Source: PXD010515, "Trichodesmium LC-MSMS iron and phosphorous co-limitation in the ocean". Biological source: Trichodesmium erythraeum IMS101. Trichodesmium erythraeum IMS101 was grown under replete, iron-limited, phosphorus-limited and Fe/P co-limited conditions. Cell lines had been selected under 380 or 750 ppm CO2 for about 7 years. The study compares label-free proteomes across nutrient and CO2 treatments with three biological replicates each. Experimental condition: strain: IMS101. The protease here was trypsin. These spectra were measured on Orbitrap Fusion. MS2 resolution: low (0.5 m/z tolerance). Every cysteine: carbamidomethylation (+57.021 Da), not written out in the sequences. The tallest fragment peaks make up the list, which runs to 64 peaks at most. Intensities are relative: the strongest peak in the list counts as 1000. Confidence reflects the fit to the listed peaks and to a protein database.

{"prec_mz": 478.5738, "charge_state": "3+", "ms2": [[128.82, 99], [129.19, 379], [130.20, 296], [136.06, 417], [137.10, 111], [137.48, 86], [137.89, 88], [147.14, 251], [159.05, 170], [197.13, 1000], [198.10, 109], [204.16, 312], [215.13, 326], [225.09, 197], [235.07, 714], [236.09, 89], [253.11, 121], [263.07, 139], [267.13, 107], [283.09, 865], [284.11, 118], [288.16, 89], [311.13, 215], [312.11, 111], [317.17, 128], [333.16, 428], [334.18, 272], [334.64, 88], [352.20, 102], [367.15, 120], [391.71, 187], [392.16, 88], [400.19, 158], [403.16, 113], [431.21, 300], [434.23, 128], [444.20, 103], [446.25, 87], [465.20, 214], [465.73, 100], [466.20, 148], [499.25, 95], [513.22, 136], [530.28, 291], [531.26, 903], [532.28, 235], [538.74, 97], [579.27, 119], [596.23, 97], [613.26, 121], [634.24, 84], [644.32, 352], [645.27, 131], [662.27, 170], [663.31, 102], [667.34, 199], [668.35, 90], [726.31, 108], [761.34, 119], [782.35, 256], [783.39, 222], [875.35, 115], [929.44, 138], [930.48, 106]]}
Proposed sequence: EIDFFDHVNLGK, 0.99
Elemental formula: C66H96N16O20
Error: +0.6 ppm
Matched intensity: 29%
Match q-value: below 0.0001
Protein's organism: Trichodesmium erythraeum
Precursor neutral mass: 1432.700 Da
Order taken from the database: E1-I2
Peak identities: 147.14 is y1, 159.05 is y3++, 204.16 is y2, 215.13 is a2, 225.09 is b2-H2O, 317.17 is y3, 334.64 is y6++, 391.71 is y7++, 431.21 is y4, 465.20 is y8++, 513.22 is y5-NH3, 530.28 is y5, 538.74 is y9++, 596.23 is y10++, 634.24 is b5-H2O, 644.32 is b11++, 667.34 is y6, 668.35 is y6 iso1, 782.35 is y7, 929.44 is y8